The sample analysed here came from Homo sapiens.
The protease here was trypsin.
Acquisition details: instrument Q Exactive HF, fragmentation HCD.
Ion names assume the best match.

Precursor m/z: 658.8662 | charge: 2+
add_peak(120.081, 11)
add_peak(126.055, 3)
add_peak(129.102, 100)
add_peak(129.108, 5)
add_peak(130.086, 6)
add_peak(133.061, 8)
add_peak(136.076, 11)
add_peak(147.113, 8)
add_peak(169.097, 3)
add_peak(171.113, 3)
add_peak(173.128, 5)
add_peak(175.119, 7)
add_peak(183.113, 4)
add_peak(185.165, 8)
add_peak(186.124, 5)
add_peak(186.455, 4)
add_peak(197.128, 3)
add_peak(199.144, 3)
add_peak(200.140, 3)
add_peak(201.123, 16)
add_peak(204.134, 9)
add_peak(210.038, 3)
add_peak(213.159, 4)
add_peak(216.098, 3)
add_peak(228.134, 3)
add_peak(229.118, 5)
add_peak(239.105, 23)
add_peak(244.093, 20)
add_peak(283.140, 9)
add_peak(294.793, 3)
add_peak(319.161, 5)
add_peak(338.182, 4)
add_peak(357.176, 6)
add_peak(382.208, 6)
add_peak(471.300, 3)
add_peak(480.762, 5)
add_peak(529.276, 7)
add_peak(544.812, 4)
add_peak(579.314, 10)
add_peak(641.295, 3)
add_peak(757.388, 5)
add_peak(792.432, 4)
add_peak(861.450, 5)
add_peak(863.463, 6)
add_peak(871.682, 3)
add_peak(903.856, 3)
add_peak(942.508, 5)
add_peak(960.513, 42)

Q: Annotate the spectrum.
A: 147.113 = y1, 204.134 = y2, 319.161 = y3, 579.314 = y5, 792.432 = y7, 863.463 = y8, 960.513 = y9, 480.762 = y9^2, 544.812 = y10^2, 229.118 = b2, 129.102 = y1-H2O, 130.086 = y1-NH3, 186.124 = y2-H2O, 942.508 = y9-H2O, 201.123 = a2, 283.140 = internal PAN, 382.208 = internal PANV, 529.276 = internal PANVF, 120.081 = immonium F

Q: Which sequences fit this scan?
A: DLKPANVFLDGK [confident]

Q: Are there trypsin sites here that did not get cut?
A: None were missed.

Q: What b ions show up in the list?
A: b2.

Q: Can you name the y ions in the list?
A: y1, y2, y3, y5, y7, y8, y9 and y10.